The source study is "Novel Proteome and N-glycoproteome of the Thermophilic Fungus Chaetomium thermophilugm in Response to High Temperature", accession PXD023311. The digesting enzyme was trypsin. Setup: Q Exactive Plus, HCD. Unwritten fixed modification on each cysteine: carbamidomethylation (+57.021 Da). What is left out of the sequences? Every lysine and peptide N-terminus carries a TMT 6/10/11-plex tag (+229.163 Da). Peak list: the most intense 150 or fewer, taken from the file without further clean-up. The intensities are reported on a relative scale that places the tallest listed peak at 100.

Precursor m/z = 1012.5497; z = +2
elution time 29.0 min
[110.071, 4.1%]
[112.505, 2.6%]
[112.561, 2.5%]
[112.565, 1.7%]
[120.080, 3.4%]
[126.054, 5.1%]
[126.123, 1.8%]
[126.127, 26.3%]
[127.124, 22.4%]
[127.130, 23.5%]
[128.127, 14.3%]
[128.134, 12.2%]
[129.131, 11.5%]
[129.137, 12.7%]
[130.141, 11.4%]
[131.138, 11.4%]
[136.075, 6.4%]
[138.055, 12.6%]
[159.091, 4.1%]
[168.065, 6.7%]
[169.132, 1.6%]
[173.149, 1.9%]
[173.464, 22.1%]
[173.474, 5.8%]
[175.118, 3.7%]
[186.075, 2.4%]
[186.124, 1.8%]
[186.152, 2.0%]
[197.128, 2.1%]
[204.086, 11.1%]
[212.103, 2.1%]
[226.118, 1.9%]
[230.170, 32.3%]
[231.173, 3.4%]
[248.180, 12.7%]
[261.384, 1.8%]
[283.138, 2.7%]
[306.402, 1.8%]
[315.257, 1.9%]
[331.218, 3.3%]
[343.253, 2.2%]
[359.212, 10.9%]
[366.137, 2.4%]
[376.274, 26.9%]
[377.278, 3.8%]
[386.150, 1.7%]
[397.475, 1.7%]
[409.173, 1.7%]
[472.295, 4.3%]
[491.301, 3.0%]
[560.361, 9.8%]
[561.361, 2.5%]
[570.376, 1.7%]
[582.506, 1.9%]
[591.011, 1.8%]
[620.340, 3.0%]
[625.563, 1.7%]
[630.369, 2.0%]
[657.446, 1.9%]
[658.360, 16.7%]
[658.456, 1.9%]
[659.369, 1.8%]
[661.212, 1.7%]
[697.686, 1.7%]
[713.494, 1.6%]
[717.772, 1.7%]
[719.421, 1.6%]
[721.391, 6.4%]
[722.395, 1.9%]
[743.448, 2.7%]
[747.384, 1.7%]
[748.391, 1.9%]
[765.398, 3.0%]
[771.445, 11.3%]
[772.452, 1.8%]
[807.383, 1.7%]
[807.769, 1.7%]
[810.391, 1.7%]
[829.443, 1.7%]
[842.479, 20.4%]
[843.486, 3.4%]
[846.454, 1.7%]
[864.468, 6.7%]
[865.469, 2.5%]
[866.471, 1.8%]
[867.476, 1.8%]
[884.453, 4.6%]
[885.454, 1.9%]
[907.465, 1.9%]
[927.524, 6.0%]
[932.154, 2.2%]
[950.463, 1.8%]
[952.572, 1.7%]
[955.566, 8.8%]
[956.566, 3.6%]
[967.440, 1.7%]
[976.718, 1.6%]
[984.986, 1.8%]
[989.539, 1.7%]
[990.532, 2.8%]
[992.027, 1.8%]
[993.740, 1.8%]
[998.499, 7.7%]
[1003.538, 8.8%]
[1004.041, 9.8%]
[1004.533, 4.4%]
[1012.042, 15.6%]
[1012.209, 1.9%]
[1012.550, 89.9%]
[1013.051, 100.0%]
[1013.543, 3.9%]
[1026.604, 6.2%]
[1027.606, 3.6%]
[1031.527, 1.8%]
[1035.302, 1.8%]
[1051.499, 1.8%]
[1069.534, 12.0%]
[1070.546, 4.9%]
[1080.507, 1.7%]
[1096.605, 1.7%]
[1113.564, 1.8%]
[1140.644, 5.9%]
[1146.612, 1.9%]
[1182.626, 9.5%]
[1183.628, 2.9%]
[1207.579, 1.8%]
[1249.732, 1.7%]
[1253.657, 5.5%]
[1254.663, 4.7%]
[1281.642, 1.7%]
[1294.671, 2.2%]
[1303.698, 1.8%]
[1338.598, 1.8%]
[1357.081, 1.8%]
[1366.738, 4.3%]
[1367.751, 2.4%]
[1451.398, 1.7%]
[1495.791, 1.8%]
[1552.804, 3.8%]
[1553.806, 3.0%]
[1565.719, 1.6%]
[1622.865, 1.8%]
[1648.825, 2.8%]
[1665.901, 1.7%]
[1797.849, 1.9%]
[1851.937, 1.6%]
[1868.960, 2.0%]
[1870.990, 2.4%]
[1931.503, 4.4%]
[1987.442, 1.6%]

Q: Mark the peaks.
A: {"126.123": "tag reporter", "126.127": "tag reporter", "127.124": "tag reporter", "127.130": "tag reporter", "128.127": "tag reporter", "128.134": "tag reporter", "129.131": "tag reporter", "129.137": "tag reporter", "130.141": "tag reporter", "131.138": "tag reporter", "136.075": "immonium Y", "230.170": "tag ion", "231.173": "tag ion isotope", "331.218": "a1", "359.212": "b1", "376.274": "y1", "377.278": "y1 isotope", "472.295": "b2", "491.301": "y2", "620.340": "y3", "630.369": "a4", "658.360": "b4", "659.369": "b4 isotope", "721.391": "y4", "722.395": "y4 isotope", "743.448": "a5", "748.391": "y11^2", "771.445": "b5", "772.452": "b5 isotope", "842.479": "b6", "843.486": "b6 isotope", "884.453": "y5", "885.454": "y5 isotope", "955.566": "b7", "956.566": "b7 isotope", "998.499": "y6", "1003.538": "precursor-H2O^2", "1004.041": "precursor-H2O^2 isotope", "1012.550": "precursor^2", "1013.051": "precursor^2 isotope", "1026.604": "b8", "1027.606": "b8 isotope", "1069.534": "y7", "1070.546": "y7 isotope", "1140.644": "b9", "1182.626": "y8", "1183.628": "y8 isotope", "1253.657": "y9", "1254.663": "y9 isotope", "1303.698": "b10", "1366.738": "y10", "1367.751": "y10 isotope", "1495.791": "y11", "1552.804": "y12", "1553.806": "y12 isotope", "1648.825": "b13", "1665.901": "y13"}

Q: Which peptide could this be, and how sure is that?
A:
1) ELGELALANYTEN(deam)K | 99%

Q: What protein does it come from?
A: aldehyde dehydrogenase (NAD(+)) (CTHT_0006570, G0RYG1, Chaetomium thermophilum), residues 566 to 579.

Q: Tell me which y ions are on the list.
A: y1, y2, y3, y4, y5, y6, y7, y8, y9, y10, y11, y12 and y13.